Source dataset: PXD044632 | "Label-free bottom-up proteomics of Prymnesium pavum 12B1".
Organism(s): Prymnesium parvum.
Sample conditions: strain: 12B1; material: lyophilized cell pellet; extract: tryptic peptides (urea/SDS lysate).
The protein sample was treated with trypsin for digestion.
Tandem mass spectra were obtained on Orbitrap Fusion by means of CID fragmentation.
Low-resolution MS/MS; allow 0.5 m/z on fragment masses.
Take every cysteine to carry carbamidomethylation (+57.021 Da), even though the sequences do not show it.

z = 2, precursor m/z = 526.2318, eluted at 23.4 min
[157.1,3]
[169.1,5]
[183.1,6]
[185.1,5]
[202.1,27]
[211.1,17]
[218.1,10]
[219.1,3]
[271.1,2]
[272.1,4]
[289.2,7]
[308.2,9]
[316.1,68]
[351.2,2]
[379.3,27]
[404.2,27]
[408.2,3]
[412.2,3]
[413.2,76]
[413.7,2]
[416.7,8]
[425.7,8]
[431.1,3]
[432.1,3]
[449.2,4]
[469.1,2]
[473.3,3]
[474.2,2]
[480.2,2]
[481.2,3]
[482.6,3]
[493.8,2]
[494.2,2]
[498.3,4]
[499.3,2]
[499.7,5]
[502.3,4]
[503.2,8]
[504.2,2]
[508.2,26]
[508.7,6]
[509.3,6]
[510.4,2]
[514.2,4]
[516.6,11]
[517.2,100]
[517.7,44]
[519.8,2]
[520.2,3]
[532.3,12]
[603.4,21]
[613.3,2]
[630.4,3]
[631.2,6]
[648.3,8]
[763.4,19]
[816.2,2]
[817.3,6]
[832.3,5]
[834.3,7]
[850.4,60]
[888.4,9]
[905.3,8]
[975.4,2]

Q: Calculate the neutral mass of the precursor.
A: 1050.449 Da, from (m/z − 1.00728) × 2.

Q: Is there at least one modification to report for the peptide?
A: Nope.

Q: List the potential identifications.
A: SNSCAQWAK (99%)

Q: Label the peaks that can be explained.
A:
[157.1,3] [?]
[169.1,5] [?]
[183.1,6] [?]
[185.1,5] [b2-NH3]
[202.1,27] [b2]
[211.1,17] [?]
[218.1,10] [y2]
[219.1,3] [?]
[271.1,2] [b3-H2O]
[272.1,4] [b3-NH3]
[289.2,7] [b3]
[308.2,9] [?]
[316.1,68] [?]
[351.2,2] [?]
[379.3,27] [?]
[404.2,27] [y3]
[408.2,3] [?]
[412.2,3] [?]
[413.2,76] [?]
[413.7,2] [?]
[416.7,8] [?]
[425.7,8] [y7(2+)]
[431.1,3] [b4-H2O]
[432.1,3] [?]
[449.2,4] [b4]
[469.1,2] [?]
[473.3,3] [?]
[474.2,2] [?]
[480.2,2] [?]
[481.2,3] [?]
[482.6,3] [?]
[493.8,2] [?]
[494.2,2] [?]
[498.3,4] [?]
[499.3,2] [?]
[499.7,5] [?]
[502.3,4] [?]
[503.2,8] [b5-NH3]
[504.2,2] [b5-NH3 iso1]
[508.2,26] [?]
[508.7,6] [?]
[509.3,6] [?]
[510.4,2] [?]
[514.2,4] [?]
[516.6,11] [?]
[517.2,100] [prec-H2O(2+)]
[517.7,44] [?]
[519.8,2] [?]
[520.2,3] [b5]
[532.3,12] [y4]
[603.4,21] [y5]
[613.3,2] [?]
[630.4,3] [?]
[631.2,6] [b6-NH3]
[648.3,8] [b6]
[763.4,19] [y6]
[816.2,2] [?]
[817.3,6] [b7-NH3]
[832.3,5] [y7-H2O]
[834.3,7] [b7]
[850.4,60] [y7]
[888.4,9] [b8-NH3]
[905.3,8] [b8]
[975.4,2] [?]

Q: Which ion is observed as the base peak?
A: That's prec-H2O(2+) at m/z 517.2, in other words the whole peptide after loss of water.

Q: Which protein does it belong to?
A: ShKT domain-containing protein (AB1Y20_019790, A0AB34JVN0), residues 28 to 36.

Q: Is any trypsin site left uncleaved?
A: It has none.

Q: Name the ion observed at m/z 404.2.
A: The annotation at m/z 404.2 is y3, which stands for the last 3 residues (WAK), charge 1+.